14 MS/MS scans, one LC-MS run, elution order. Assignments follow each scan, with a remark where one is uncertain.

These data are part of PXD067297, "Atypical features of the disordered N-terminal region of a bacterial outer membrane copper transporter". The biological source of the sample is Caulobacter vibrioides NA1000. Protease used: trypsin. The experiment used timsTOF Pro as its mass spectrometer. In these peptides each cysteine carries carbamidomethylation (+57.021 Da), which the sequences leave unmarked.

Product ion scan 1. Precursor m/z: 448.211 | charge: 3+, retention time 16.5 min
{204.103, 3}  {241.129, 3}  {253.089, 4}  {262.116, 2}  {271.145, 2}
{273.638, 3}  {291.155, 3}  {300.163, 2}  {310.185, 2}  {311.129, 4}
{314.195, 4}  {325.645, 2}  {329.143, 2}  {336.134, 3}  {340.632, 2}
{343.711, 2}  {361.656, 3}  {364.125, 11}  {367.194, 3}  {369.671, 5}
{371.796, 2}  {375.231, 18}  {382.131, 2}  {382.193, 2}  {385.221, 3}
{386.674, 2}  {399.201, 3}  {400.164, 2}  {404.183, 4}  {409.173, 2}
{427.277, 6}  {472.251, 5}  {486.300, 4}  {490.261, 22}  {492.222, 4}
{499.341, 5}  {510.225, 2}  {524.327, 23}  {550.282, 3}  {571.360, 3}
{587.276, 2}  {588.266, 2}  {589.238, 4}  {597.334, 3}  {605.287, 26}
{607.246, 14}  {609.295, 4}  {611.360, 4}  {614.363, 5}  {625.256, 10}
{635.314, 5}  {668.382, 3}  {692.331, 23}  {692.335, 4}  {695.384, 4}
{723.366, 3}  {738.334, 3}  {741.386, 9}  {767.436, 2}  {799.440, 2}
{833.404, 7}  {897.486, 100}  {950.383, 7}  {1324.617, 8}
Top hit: EDHKDLDDSIR
Confidence: 99%
From protein: Conserved coiled-coil domain protein (CCNA_03397, A0A0H3CBH5)
Neutral mass: 1341.611 Da
Peak identities: y3 375.231; y4 490.261; y5 605.287; y7 833.404; b3 382.131; b4 510.225; b5 625.256; b6 738.334; b6^2 369.671; y4-H2O 472.251; y5-H2O 587.276; y5-NH3 588.266; b3-H2O 364.125; b4-H2O 492.222; b5-H2O 607.246; b8-H2O 950.383

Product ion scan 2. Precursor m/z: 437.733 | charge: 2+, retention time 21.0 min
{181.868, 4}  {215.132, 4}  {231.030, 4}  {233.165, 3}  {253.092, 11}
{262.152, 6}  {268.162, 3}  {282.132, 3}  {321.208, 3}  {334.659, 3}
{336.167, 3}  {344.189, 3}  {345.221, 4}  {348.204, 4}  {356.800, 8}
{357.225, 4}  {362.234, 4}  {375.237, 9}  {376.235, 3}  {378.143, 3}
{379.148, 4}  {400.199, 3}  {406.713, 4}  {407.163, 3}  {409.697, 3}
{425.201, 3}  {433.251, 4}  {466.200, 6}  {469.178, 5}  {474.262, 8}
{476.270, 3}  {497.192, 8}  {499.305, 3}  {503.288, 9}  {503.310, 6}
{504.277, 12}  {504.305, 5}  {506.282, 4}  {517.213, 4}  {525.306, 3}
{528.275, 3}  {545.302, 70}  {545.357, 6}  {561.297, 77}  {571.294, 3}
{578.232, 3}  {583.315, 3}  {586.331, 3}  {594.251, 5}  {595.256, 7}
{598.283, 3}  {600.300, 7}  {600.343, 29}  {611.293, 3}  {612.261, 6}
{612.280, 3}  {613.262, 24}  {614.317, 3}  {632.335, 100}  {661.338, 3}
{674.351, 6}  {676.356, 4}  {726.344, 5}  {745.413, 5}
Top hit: ELAGELSR
Confidence: 95%
From protein: aminomethyltransferase (gcvT, A0A0H3CD57)
Neutral mass: 873.451 Da
Peak identities: y2 262.152; y3 375.237; y4 504.277; y5 561.297; y6 632.335; y7 745.413; y3-H2O 357.225; y6-H2O 614.317

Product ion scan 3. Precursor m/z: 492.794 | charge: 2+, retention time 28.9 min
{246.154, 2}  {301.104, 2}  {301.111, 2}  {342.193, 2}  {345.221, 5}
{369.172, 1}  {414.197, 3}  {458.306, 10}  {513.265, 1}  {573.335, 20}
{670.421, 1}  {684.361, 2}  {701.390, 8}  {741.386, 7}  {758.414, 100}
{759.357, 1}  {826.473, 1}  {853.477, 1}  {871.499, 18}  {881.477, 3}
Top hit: LIVAGSTPAR
Confidence: 45%
Also possible: something else 55%
Neutral mass: 983.573 Da
Peak identities: y2 246.154; y8 758.414; y9 871.499; y8-NH3 741.386; y9-H2O 853.477

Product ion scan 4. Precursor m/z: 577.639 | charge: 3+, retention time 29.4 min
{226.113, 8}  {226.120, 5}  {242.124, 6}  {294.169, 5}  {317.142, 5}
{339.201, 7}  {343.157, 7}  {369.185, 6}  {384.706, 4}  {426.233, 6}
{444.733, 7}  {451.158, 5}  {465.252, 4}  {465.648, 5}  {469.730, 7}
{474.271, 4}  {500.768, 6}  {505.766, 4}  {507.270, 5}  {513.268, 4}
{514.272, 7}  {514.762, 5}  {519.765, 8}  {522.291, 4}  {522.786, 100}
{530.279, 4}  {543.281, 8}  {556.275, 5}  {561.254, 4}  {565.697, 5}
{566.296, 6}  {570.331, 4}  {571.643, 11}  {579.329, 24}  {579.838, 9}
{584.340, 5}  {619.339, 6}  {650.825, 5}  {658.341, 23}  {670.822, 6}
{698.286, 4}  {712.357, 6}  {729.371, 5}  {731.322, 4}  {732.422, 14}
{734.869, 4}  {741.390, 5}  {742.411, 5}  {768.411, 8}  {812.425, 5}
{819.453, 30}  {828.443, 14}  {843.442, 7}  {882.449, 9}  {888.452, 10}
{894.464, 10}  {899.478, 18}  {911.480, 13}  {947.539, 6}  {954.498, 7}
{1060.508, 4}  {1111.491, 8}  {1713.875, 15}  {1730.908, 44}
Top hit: KDLNLSATFGHDVSVK
Confidence: 70%
Also possible: something else 30%
Neutral mass: 1729.895 Da
Peak identities: y7 741.390; y8 888.452; y8^2 444.733; b5 584.340; b7 742.411; y5-NH3 530.279; b2-H2O 226.120; b3-H2O 339.201; prec-H2O^3 571.643; prec 1730.908

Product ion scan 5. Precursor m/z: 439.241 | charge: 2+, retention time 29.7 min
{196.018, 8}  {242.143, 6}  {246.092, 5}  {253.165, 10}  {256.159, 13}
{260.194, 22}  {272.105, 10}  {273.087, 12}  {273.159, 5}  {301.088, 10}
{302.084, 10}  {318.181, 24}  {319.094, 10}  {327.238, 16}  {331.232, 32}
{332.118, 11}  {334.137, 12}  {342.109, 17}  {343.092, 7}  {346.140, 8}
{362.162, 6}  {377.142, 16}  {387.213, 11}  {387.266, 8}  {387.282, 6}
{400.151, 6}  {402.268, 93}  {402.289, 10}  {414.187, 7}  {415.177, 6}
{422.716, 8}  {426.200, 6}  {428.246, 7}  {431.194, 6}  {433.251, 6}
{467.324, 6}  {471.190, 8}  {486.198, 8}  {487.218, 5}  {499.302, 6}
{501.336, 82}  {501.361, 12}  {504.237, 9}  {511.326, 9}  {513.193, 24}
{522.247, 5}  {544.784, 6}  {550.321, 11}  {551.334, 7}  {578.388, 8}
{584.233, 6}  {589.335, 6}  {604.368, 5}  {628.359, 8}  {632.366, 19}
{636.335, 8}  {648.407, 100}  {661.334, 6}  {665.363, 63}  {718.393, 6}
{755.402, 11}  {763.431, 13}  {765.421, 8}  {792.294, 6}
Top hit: NDFVAALK
Confidence: 99%
From protein: NADH-quinone oxidoreductase (nuoG, A0A0H3C8S6)
Neutral mass: 876.467 Da
Peak identities: y2 260.194; y3 331.232; y4 402.268; y5 501.336; y6 648.407; y7 763.431; b3 377.142; internal FVA 318.181

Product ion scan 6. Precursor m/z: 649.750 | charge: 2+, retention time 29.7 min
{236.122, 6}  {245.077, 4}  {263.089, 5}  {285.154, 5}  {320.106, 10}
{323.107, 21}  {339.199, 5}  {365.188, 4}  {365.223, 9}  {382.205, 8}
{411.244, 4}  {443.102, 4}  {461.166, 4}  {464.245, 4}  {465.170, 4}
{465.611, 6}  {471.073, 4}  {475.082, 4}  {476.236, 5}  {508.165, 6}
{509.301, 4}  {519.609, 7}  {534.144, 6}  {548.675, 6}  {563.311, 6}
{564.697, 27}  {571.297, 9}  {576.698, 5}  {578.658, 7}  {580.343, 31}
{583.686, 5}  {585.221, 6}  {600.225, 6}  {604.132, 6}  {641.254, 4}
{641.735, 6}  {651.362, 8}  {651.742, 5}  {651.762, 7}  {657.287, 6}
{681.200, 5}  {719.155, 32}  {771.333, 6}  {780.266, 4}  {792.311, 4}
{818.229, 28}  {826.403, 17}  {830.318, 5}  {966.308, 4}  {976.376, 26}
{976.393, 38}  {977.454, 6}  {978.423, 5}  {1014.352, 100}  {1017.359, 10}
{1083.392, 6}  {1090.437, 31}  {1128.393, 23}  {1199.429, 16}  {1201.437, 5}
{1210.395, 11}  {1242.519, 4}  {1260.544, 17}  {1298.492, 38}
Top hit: unassigned
Neutral mass: 1297.485 Da

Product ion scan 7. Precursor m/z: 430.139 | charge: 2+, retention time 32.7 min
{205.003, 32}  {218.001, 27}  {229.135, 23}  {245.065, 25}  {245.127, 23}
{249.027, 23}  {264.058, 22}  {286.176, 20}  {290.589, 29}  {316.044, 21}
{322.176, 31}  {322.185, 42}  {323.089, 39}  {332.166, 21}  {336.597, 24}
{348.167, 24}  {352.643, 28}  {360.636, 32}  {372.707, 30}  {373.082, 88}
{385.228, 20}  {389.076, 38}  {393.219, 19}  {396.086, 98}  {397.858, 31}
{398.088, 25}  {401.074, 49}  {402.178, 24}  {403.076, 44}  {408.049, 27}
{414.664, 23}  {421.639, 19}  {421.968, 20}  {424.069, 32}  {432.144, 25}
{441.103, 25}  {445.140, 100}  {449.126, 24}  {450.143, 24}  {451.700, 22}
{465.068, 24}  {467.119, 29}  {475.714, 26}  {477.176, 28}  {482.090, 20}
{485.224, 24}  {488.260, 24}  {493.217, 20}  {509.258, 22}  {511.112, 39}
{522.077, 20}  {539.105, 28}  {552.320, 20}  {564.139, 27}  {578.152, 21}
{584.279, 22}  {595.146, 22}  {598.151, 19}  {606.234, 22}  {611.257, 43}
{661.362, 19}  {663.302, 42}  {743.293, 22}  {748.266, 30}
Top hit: unknown
Neutral mass: 858.263 Da

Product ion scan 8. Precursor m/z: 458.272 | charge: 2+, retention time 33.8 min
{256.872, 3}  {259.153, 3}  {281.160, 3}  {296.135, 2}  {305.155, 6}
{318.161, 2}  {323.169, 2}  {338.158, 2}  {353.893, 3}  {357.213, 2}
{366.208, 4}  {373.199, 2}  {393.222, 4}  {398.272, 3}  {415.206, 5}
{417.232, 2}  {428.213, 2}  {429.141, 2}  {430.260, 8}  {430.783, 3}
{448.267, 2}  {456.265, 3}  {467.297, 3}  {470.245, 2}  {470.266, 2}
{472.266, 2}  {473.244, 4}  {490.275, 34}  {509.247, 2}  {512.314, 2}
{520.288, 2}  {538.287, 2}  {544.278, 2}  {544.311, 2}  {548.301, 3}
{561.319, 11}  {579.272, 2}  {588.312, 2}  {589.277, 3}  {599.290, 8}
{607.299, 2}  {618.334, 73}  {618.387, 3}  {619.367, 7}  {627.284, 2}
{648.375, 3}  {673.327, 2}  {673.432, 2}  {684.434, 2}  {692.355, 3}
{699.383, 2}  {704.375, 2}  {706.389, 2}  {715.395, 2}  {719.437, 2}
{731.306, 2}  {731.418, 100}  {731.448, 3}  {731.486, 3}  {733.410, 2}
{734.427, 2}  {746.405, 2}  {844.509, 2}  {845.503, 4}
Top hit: AILGAPAFR
Confidence: 99%
From protein: Aminopeptidase N (pepN, P37893)
Neutral mass: 914.529 Da
Peak identities: y3 393.222; y4 490.275; y5 561.319; y5^2 281.160; y6 618.334; y7 731.418; y7^2 366.208; y8 844.509; y4-H2O 472.266; y4-NH3 473.244

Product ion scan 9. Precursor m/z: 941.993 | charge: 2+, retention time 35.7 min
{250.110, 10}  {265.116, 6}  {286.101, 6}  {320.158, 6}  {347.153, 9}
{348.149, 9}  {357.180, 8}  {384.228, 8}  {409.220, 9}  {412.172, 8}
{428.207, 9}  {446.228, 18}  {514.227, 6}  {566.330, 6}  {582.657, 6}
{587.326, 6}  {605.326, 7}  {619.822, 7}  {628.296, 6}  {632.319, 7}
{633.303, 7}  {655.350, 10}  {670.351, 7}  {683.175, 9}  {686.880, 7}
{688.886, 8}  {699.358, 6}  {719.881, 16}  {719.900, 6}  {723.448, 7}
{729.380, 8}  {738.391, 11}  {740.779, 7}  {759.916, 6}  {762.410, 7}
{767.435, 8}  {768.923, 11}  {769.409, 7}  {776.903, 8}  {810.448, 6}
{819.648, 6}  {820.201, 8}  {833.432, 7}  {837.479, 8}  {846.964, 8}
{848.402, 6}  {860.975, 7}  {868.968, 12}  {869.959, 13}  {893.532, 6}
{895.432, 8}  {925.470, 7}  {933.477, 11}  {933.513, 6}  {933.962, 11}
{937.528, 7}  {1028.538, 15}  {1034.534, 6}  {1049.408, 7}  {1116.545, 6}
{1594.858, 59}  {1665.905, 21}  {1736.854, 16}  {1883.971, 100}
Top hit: unidentified
Neutral mass: 1881.971 Da

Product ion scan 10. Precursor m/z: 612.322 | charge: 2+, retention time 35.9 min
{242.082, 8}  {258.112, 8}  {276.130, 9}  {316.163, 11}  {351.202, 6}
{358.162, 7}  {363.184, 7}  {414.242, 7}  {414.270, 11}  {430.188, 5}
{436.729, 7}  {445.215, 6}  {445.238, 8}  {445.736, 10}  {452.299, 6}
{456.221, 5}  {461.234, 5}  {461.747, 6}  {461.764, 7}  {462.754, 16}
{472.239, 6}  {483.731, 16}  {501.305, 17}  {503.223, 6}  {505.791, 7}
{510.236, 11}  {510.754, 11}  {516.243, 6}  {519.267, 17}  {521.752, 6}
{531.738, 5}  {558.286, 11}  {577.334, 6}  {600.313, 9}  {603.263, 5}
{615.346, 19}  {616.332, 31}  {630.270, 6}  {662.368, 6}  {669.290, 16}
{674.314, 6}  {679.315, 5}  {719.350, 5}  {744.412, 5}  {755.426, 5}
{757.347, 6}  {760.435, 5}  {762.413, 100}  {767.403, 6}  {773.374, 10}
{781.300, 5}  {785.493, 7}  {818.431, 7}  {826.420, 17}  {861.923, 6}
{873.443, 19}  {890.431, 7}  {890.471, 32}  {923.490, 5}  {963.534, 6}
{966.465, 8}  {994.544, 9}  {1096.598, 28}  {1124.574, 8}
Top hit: VSFQFNSPGLK
Confidence: 99%
From protein: Isoaspartyl peptidase (CCNA_00612, A0A0H3C7D4)
Neutral mass: 1222.629 Da
Peak identities: y4 414.270; y5 501.305; y6 615.346; y7 762.413; y8 890.471; y8^2 445.736; y9^2 519.267; y10 1124.574; y7-H2O 744.412; y8-NH3 873.443; y8-H2O^2 436.729; y9-NH3^2 510.754; b3-H2O 316.163; b4-NH3 445.215; internal SFQF 510.236

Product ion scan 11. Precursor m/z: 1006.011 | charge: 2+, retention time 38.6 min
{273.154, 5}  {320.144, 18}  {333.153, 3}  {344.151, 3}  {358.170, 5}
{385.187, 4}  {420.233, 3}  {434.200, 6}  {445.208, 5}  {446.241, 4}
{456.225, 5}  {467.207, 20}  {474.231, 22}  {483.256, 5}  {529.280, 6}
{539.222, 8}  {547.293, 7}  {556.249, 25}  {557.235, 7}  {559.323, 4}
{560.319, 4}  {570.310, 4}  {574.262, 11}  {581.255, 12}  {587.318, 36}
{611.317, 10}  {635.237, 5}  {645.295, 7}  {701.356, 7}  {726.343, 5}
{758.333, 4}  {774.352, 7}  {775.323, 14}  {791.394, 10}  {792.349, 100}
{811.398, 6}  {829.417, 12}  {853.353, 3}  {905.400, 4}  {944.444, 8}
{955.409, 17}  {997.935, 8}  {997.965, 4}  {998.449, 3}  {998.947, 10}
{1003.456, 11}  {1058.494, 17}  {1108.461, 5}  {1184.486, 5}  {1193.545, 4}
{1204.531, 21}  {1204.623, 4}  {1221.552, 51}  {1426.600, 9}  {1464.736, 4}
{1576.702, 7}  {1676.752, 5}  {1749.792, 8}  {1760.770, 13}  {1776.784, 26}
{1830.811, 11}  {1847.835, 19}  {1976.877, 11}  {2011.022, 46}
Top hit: unidentified
Neutral mass: 2010.007 Da

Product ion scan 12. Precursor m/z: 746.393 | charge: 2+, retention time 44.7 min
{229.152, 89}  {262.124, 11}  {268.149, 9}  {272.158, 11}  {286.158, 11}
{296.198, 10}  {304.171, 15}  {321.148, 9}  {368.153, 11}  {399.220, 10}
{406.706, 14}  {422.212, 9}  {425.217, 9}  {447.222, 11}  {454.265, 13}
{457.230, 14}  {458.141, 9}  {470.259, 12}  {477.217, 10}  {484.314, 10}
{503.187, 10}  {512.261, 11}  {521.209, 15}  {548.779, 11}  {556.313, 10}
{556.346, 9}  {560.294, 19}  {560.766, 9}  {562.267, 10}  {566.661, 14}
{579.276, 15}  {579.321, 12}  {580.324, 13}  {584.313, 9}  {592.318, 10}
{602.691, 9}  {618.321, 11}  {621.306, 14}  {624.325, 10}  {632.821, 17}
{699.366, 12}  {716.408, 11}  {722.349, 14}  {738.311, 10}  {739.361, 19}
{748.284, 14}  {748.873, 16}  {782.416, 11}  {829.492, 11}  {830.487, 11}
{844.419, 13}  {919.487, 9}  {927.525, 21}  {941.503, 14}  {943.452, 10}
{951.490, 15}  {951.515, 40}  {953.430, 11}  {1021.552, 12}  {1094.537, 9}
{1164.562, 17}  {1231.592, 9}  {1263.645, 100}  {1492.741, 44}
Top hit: no peptide assigned
Neutral mass: 1490.771 Da

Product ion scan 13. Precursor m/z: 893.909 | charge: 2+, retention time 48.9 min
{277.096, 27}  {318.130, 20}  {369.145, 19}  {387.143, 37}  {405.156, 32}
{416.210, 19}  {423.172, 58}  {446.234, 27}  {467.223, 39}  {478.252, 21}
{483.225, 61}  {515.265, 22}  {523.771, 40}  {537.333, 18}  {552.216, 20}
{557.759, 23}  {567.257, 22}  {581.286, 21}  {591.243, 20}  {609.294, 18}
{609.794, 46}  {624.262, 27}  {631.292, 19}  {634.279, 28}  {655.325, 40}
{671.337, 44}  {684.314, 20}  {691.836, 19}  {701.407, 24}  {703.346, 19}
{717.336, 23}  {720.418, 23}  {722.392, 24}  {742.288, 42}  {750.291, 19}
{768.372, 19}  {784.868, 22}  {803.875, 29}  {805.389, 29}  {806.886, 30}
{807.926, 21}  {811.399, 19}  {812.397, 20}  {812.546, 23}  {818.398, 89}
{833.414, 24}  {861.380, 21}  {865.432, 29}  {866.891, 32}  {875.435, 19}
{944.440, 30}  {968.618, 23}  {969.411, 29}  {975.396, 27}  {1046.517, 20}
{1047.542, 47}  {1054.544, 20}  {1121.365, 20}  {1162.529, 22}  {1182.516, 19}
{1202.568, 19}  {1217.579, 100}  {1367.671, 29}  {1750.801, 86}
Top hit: not identified
Neutral mass: 1785.803 Da

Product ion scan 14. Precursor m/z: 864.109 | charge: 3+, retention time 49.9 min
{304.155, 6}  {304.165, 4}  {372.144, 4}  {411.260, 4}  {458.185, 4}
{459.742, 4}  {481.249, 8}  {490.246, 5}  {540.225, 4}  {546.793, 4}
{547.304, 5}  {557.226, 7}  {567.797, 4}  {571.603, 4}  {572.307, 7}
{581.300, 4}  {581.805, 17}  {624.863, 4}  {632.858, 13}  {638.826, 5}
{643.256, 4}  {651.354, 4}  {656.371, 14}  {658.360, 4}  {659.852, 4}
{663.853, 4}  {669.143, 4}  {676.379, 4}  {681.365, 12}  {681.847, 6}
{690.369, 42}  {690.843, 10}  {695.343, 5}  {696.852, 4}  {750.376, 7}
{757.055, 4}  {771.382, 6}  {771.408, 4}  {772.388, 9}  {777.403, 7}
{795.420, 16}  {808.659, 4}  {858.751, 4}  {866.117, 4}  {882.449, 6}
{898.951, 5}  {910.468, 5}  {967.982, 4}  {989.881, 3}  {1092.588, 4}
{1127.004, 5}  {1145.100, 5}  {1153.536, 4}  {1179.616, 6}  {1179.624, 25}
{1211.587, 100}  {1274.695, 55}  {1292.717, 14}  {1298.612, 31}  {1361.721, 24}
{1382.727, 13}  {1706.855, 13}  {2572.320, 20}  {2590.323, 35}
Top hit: IAMHVAATSPLSLSPDDLDPAAIER
Confidence: 90%
From protein: Elongation factor Ts (tsf, B8GWS2)
Neutral mass: 2589.305 Da
Peak identities: y2 304.165; y6 656.371; y7 771.408; y11 1211.587; y12 1298.612; b8 795.420; b9 882.449; b10^2 490.246; b11 1092.588; b11^2 546.793; b12 1179.616; b13 1292.717; b14^2 690.369; b17 1706.855; b18^2 910.468; b19^2 967.982; b8-H2O 777.403; b10-H2O^2 481.249; b12-H2O^2 581.300; b13-H2O 1274.695; b14-H2O 1361.721; b14-H2O^2 681.365; prec 2590.323; internal PLSL 411.260